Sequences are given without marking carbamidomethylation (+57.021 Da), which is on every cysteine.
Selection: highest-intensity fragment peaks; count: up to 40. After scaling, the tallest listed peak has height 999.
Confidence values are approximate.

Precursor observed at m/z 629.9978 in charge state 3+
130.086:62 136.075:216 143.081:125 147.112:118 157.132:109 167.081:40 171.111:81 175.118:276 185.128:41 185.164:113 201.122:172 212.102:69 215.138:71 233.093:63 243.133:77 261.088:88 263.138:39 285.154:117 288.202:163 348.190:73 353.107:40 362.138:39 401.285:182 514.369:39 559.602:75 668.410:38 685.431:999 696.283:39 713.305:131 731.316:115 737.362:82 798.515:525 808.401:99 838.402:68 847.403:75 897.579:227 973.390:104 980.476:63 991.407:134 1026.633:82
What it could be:
1. QDGSLETMEVLGNLILR | secure
Modifications: none
Formula: C80H138N22O28S
Calculated mass: 1886.9772 Da
Precursor mass error: -3.0 ppm
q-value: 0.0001
Measured neutral mass: 1886.972 Da
Stretches of unproven order: Q1-T7, G12-N13
Interpreted peaks: {"171.111": "int. LG", "175.118": "y1", "201.122": "int. SL", "215.138": "int. LE-CO", "233.093": "int. TM", "243.133": "int. LE", "261.088": "int. ME", "285.154": "int. LGN", "288.202": "y2", "362.138": "int. ETM", "401.285": "y3", "514.369": "y4", "668.410": "y6-NH3", "685.431": "y6", "713.305": "b7-H2O", "731.316": "b7", "798.515": "y7", "897.579": "y8", "973.390": "b9-H2O", "991.407": "b9", "1026.633": "y9"}

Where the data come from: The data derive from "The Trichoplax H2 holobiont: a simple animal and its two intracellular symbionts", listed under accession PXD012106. The specimen is from Trichoplax sp. H2. Sample details: material: whole animals. The peptides come from proteins digested with trypsin. Which instrument and fragmentation? Q Exactive and HCD.